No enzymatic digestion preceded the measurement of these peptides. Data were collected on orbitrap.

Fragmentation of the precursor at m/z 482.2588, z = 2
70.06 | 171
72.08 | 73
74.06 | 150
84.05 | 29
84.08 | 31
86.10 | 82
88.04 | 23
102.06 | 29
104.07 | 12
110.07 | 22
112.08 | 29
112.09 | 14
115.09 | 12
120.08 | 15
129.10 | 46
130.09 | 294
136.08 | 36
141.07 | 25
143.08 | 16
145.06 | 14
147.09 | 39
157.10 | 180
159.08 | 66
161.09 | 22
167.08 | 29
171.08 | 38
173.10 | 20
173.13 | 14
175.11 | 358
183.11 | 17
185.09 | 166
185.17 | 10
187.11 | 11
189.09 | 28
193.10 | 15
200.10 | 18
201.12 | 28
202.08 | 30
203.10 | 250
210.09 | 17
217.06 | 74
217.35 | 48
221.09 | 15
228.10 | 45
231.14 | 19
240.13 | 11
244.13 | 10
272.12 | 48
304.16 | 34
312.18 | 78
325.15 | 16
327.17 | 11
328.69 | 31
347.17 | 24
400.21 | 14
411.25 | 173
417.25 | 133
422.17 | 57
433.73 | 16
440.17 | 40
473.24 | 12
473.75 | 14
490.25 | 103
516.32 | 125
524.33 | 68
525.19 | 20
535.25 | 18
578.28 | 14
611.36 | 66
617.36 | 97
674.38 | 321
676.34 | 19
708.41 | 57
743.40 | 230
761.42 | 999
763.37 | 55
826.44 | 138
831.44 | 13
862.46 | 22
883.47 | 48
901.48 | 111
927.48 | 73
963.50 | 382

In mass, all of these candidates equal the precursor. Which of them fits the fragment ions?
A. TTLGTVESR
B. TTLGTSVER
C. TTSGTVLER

Best fit: C
Series b and y, matched ions: 3 for A, 4 for B and 8 for C.

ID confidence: 99%
Peak identities:
immonium V: 72.08
a1+: 74.06
immonium E-H2O: 84.05
immonium L/I: 86.10
immonium E: 102.06
immonium R-NH3: 112.09
internal-GT-H2O: 141.07
internal-SG: 145.06
internal-GT: 159.08
internal-TS-CO: 161.09
internal-TS-H2O: 171.08
internal-TV-CO: 173.13
a2+: 175.11
internal-TV-H2O: 183.11
b2-H2O+: 185.09
internal-TS: 189.09
internal-TV: 201.12
b2+: 203.10
b3-H2O+: 272.12
y2+: 304.16
y6-H2O++: 328.69
y3+: 417.25
y4+: 516.32
y5+: 617.36
y6+: 674.38
y7-H2O+: 743.40
y7+: 761.42
y8+: 862.46